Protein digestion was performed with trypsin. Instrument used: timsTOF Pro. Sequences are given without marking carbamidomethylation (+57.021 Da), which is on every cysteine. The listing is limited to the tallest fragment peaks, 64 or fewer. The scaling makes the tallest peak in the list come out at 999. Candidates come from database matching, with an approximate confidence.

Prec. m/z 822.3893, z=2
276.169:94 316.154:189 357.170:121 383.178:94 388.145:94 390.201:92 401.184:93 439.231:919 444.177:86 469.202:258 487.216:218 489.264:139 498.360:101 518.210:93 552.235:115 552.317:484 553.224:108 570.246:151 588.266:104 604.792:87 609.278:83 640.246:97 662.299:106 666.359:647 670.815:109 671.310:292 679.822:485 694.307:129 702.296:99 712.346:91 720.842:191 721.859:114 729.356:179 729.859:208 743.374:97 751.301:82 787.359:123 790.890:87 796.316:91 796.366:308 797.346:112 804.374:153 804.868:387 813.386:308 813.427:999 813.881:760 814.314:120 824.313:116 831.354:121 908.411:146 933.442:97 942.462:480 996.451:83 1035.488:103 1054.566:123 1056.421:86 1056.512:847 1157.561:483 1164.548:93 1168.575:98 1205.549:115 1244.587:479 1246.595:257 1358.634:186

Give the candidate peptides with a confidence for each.
- GEVNSTNEFNIYTR: 99%

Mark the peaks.
276.169 y2
439.231 y3
469.202 b5-H2O
487.216 b5
552.317 y4
570.246 b6-H2O
588.266 b6
666.359 y5
670.815 y11-H2O++
671.310 y11-NH3++
679.822 y11++
702.296 b7
720.842 y12-NH3++
729.356 y12++
729.859 y12++ isotope
813.386 p-H2O++
813.427 y6
813.881 p-NH3++
814.314 b8-NH3
831.354 b8
942.462 y7
1056.512 y8
1157.561 y9
1205.549 b11
1244.587 y10
1358.634 y11

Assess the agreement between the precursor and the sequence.
Against the calculated m/z of 822.3866, the error is +3.2 ppm.